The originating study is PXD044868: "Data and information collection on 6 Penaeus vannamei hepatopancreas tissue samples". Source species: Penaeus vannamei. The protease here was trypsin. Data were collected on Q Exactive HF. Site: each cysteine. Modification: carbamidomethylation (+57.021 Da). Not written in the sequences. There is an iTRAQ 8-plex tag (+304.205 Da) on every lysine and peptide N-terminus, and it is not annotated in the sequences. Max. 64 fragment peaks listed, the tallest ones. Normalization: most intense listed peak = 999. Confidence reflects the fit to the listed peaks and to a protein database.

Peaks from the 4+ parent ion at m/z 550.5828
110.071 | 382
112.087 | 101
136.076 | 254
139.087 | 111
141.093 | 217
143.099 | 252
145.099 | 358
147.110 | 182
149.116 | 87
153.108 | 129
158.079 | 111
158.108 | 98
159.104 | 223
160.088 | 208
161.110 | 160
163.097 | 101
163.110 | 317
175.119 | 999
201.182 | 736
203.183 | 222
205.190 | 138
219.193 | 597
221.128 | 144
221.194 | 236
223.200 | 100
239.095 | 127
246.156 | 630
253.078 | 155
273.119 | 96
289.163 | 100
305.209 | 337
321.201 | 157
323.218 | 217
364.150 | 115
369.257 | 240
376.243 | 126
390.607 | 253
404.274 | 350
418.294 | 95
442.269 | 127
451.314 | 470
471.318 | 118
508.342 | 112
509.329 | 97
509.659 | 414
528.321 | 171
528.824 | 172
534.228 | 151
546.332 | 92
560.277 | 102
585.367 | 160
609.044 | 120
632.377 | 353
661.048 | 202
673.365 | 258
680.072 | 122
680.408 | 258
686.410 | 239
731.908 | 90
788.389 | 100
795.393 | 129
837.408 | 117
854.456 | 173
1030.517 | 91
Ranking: {"KKLEDINAAER": "98%"}
Chemical formula: C75[13C]21H167N26[15N]3O28
Theoretical neutral mass: 2198.3151 Da
Backbone bonds with an ion: 8 of 10
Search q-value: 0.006
Precursor neutral mass: 2198.302 Da
Residues whose order the peaks leave open: L3-E4, A9-E10
Fragment matches:
Imm-R-NH3 112.087
y1 175.119
b1++ 369.257
b2+++ 390.607
b4+++ 471.318
b5+++ 509.659
prec-NH3++++ 546.332
y5 560.277
b7+++ 585.367
b8+++ 609.044
y6 673.365
y10++ 731.908
y7 788.389
y9 1030.517